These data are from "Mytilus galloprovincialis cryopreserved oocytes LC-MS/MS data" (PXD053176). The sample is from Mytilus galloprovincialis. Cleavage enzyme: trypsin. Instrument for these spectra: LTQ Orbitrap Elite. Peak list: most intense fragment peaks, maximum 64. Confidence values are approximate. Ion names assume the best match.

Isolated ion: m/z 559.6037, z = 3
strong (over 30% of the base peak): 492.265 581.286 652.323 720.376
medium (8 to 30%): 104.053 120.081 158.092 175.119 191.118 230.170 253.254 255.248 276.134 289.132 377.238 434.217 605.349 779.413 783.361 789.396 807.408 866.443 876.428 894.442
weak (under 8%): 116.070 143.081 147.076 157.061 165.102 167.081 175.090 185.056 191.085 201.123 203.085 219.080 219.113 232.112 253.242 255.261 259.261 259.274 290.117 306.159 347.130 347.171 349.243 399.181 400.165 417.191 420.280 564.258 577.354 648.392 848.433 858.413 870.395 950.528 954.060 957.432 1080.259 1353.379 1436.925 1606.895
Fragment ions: y1 175.119 | y2 306.159 | y3 434.217 | y4 581.286 | y5 652.323 | y6 783.361 | y7 870.395 | y8 957.432 | b1 377.238 | b2 492.265 | b3 605.349 | b4 720.376 | b5 807.408 | b6 894.442 | y1-NH3 158.092 | y2-NH3 289.132 | y3-NH3 417.191 | y4-NH3 564.258 | b5-H2O 789.396 | b6-H2O 876.428 | a1 349.243 | a3 577.354 | a5 779.413 | a6 866.443 | internal MA-CO 175.090 | internal SM-CO 191.085 | internal AF-CO 191.118 | internal MA 203.085 | internal SM 219.080 | internal AF 219.113 | internal FQ 276.134 | internal SMA 290.117 | internal AFQ 347.171 | imm(M) 104.053 | imm(F) 120.081 | intact tag 230.170
Shortlist:
1. (tmt)-FDIDSSMAFQMR - 0.99
Mass error: -0.5 ppm | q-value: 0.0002 | Protein: Vitellogenin (MGAL_10B083961, A0A8B6F3S5) | Position in protein: 954-965 | Order not fixed by the main ion series: none